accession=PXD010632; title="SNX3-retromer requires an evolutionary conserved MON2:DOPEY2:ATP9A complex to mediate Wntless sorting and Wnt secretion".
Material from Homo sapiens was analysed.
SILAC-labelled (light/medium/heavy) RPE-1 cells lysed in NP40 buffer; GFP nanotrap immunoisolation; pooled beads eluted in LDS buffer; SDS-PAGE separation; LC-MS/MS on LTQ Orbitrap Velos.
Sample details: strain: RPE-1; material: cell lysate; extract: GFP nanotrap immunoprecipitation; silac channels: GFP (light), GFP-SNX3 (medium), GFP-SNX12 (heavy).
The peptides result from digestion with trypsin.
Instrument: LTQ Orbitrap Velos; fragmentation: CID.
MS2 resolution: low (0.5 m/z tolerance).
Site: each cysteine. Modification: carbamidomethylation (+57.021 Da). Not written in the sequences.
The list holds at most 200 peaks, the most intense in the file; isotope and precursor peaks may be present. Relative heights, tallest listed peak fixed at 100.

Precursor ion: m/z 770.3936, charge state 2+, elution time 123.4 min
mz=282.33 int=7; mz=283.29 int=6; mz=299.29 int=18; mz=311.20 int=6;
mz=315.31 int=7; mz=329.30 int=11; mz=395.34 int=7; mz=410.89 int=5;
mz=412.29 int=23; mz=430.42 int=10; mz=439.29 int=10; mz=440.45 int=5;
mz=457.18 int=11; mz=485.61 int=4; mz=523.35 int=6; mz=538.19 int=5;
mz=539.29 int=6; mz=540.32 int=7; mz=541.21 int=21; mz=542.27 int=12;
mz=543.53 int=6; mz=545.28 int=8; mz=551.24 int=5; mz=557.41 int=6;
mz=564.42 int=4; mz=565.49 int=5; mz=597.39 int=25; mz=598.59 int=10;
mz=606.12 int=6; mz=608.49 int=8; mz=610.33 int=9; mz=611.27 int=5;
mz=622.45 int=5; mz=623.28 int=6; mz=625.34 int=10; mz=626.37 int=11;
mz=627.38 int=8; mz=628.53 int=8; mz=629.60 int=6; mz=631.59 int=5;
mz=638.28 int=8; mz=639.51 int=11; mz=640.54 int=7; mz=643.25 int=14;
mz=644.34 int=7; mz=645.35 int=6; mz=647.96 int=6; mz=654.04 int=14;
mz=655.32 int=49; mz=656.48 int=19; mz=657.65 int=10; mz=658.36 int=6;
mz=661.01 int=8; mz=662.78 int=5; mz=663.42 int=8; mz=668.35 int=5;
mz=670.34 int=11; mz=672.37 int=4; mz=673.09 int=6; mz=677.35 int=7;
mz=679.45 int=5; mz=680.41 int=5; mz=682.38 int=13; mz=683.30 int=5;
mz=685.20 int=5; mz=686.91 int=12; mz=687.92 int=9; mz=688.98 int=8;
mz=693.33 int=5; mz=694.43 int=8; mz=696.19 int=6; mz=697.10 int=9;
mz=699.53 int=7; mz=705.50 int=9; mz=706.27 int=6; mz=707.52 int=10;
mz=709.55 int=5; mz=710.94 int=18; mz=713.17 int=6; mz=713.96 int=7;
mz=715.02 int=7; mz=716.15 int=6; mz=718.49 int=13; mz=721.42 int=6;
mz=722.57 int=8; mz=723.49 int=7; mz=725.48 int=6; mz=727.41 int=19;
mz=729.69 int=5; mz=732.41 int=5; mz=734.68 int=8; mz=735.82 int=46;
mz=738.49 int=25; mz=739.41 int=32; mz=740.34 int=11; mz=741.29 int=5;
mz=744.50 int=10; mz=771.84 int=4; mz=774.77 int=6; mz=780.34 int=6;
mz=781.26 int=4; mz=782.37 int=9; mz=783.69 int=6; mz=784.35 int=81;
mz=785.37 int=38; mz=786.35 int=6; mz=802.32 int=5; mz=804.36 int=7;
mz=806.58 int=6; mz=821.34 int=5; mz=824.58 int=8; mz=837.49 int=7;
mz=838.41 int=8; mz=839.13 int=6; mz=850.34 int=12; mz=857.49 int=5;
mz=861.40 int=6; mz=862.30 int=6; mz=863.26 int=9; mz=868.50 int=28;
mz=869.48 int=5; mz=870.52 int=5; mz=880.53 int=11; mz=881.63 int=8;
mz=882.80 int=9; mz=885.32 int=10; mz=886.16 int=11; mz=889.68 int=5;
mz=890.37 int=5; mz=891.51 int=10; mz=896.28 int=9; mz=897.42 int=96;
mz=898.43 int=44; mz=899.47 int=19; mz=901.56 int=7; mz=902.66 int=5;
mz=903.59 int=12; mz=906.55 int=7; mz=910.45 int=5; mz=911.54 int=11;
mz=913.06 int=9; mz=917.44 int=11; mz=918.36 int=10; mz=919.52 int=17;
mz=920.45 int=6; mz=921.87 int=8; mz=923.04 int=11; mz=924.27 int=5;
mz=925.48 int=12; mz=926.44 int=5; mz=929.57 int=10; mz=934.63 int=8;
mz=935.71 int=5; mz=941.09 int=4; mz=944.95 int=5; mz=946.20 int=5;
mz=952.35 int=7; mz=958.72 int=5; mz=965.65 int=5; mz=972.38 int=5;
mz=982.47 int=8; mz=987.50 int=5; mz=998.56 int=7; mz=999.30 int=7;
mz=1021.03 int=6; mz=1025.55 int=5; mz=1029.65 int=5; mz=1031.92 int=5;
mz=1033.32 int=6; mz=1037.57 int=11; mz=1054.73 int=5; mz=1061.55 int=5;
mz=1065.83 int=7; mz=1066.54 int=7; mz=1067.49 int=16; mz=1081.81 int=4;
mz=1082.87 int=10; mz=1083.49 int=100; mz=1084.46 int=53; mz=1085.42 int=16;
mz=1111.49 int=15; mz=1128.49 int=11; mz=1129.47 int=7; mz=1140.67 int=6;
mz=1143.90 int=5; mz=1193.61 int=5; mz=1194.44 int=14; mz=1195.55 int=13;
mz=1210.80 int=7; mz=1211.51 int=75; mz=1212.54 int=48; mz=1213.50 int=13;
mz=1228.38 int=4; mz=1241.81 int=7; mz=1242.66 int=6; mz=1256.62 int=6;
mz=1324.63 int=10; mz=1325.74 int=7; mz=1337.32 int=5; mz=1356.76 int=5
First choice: NTIQWLENELNR[+10.0083]
Conf.: 0.99
Also possible: none
Calculated monoisotopic mass: 1538.7717 Da; Share of listed intensity explained: 36%; Backbone bonds with an ion: 8 of 11; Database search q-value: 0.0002; Protein's organism: Homo sapiens; Measured neutral mass: 1538.773 Da; Order taken from the database: N1-T2, L10-R12
Explained peaks: 311.20 is b3-H2O | 329.30 is b3 | 412.29 is y3 | 439.29 is b4-H2O | 457.18 is b4 | 541.21 is y4 | 625.34 is b5-H2O | 638.28 is y5-NH3 | 643.25 is b5 | 644.34 is b5+i | 655.32 is y5 | 656.48 is y5+i | 784.35 is y6 | 785.37 is y6+i | 885.32 is b7 | 897.42 is y7 | 898.43 is y7+i | 982.47 is b8-NH3 | 1083.49 is y8 | 1084.46 is y8+i | 1111.49 is b9-NH3 | 1128.49 is b9 | 1129.47 is b9+i | 1211.51 is y9 | 1212.54 is y9+i | 1324.63 is y10 | 1325.74 is y10+i